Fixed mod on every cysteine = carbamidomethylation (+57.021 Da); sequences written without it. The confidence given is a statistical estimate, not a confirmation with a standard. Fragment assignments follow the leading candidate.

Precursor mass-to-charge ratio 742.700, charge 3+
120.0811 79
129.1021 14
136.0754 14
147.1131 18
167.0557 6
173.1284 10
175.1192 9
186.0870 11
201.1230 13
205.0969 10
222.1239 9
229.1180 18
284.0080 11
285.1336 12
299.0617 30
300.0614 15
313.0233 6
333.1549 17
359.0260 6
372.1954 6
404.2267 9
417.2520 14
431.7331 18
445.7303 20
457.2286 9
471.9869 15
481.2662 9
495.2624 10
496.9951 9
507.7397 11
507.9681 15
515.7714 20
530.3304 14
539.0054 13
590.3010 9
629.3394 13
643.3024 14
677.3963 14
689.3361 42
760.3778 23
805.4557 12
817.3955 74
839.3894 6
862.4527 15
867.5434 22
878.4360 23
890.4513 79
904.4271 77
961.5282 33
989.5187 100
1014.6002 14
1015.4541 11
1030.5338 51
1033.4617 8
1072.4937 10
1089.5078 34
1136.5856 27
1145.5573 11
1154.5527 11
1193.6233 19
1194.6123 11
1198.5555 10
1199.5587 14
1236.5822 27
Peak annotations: 989.5187: b8 | 120.0811: immonium F | 890.4513: b7 | 904.4271: y9 | 817.3955: y8 | 689.3361: y6 | 1089.5078: y11 | 961.5282: a8 | 1236.5822: y12 | 1136.5856: b9 | 760.3778: y7 | 445.7303: b7^2 | 1193.6233: b10 | 147.1131: y1 | 333.1549: int FGQ | 862.4527: a7 | 129.1021: y1-18 | 201.1230: y2-17 | 629.3394: b5 | 186.0870: int GQ | 1015.4541: y10-17 | 507.7397: y10-18^2 | 205.0969: int FG | 495.2624: b8^2 | 1072.4937: y11-17 | 404.2267: y3 | 372.1954: b6^2
Ranked matches:
1. IFRPDNFVFGQSGAGNNWAK isolated at M+1, fairly high, 90%
PTMs: none | Molecular formula: C102H145N29O28 | Calculated monoisotopic mass: 2224.0814 Da | Share of listed intensity explained: 61% | Bonds covered: 12 of 19 | Order not shown by the fragments: I1-D5, G15-N17, W18-A19

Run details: This sample is of Homo sapiens origin. Note that fragmentation was by HCD.